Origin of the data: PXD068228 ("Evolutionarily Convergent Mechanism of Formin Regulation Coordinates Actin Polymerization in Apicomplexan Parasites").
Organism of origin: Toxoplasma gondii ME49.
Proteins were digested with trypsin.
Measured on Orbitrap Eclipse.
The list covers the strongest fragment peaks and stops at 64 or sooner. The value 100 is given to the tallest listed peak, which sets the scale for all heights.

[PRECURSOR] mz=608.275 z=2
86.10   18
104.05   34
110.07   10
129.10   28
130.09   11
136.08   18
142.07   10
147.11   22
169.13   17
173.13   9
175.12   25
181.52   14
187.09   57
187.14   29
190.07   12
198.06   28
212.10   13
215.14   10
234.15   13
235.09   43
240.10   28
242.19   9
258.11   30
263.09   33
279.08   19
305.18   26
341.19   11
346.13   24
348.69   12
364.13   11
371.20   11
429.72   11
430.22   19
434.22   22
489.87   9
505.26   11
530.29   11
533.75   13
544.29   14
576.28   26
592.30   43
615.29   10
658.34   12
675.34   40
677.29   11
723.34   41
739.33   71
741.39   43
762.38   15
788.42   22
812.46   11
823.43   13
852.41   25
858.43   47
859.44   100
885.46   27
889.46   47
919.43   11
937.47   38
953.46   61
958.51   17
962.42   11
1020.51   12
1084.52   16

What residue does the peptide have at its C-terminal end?
Lysine, written K.

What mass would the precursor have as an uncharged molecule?
Mass (neutral) 1214.535 Da, computed as (m/z − 1.00728) × 2.

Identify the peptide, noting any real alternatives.
MMTIM(+15.99)SAEASK
How sure: near certain

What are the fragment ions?
Imm-L/I 86.10 | Imm-M 104.05 | y1-H2O 129.10 | y1-NH3 130.09 | y1 147.11 | y2 234.15 | a2 235.09 | b2 263.09 | y3 305.18 | b3-H2O 346.13 | b3 364.13 | y4 434.22 | y5 505.26 | y10-H2O++ 533.75 | precursor-CH4SO++ 576.28 | y6 592.30 | y7 739.33 | y8-CH4SO 788.42 | y8 852.41 | y9-CH4SO 889.46 | y9 953.46 | y10-CH4SO 1020.51 | y10 1084.52

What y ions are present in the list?
y1, y2, y3, y4, y5, y6, y7, y8, y9 and y10.

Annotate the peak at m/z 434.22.
The ion observed at m/z 434.22 is y4. It represents the last 4 residues (EASK), charge 1+.